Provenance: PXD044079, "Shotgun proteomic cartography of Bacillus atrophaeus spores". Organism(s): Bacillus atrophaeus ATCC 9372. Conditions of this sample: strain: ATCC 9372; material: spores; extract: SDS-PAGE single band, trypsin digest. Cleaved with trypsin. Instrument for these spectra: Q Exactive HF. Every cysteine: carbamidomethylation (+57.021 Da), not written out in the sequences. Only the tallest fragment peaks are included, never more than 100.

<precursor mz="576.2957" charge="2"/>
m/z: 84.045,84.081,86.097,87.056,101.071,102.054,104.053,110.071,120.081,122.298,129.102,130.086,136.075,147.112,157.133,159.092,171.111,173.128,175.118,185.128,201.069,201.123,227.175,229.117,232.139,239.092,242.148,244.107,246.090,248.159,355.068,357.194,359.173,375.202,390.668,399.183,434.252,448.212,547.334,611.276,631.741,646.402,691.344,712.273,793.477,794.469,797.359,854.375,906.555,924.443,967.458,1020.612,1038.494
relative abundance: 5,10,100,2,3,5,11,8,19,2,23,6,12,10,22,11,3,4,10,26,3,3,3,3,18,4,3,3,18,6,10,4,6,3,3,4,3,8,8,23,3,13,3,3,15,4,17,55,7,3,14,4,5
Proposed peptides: {"LAIGWYTDGR": "almost certain"}
Modifications: none | Molecular formula: C53H78N14O15 | Calculated monoisotopic mass: 1150.5771 Da | Mass error: -0.2 ppm | Backbone bonds with an ion: 8 of 9 | From protein: YmdB (BATR1942_06285, A0ABM5LWH5) | Protein positions: 158-167 | Precursor neutral mass: 1150.577 Da
Fragment assignments: 86.10 = L/I immonium; 136.08 = Y immonium; 157.13 = a2; 159.09 = W immonium; 171.11 = internal IG; 175.12 = y1; 185.13 = b2; 232.14 = y2; 242.15 = internal AIG; 244.11 = internal GW; 390.67 = y6-NH3++; 399.18 = y6++; 448.21 = y4; 611.28 = y5; 797.36 = y6; 854.38 = y7; 967.46 = y8; 1038.49 = y9